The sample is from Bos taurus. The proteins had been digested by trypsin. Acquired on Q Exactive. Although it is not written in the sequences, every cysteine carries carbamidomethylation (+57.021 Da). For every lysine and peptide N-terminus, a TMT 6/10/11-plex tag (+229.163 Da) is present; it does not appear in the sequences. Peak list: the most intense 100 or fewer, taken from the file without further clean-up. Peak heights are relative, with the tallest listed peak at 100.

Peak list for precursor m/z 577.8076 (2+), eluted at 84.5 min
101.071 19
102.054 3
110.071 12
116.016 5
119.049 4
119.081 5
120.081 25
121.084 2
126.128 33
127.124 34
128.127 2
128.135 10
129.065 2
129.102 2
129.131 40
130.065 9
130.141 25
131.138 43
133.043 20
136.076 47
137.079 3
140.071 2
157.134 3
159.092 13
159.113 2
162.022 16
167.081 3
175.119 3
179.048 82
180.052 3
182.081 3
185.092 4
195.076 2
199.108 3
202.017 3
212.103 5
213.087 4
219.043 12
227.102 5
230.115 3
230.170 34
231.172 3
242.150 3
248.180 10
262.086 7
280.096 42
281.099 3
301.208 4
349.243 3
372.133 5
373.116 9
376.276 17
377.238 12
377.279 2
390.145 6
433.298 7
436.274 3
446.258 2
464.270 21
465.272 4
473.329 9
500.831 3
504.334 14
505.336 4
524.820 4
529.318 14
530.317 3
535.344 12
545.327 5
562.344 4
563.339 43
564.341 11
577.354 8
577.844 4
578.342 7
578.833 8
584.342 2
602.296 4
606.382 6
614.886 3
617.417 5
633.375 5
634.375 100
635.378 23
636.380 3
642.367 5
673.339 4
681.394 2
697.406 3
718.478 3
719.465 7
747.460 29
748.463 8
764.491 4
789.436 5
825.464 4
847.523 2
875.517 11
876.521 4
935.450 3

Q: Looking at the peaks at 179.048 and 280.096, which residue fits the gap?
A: The interval measures 101.048 and matches threonine (T), residue mass 101.048.

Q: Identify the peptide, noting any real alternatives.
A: FSVAIQTC (confident, 99%)

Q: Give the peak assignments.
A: y1 at 179.048, y2 at 280.096, b1 at 377.238, b2 at 464.270, b3 at 563.339, b4 at 634.375, b5 at 747.460, b6 at 875.517, y2-H2O at 262.086, y3-H2O at 390.145, y6-H2O at 673.339, b2-H2O at 446.258, b3-H2O at 545.327, a1 at 349.243, a2 at 436.274, a3 at 535.344, a4 at 606.382, a5 at 719.465, a6 at 847.523, internal QT-H2O at 212.103, internal QT at 230.115, internal IQ at 242.150, Imm-Q at 101.071, Imm-F at 120.081, Imm-C(cam) at 133.043, intact tag at 230.170, reporter ion at 126.128, reporter ion at 127.124, reporter ion at 128.127, reporter ion at 128.135, reporter ion at 129.131, reporter ion at 130.141, reporter ion at 131.138, Imm-F iso1 at 121.084, y1 iso1 at 180.052, intact tag iso1 at 231.172, y2 iso1 at 281.099, b2 iso1 at 465.272, b3 iso1 at 564.341, b4 iso1 at 635.378, b4 iso2 at 636.380, b5 iso1 at 748.463, b6 iso1 at 876.521

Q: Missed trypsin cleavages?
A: None were missed.

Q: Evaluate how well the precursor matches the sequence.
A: The calculated m/z comes out at 577.8075, for an error of +0.2 ppm.

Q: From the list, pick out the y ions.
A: y1 and y2.

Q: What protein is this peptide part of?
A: Kininogen-2 (KNG2, P01045), residues 118 to 125; the same sequence is also encoded elsewhere (other genes: 1).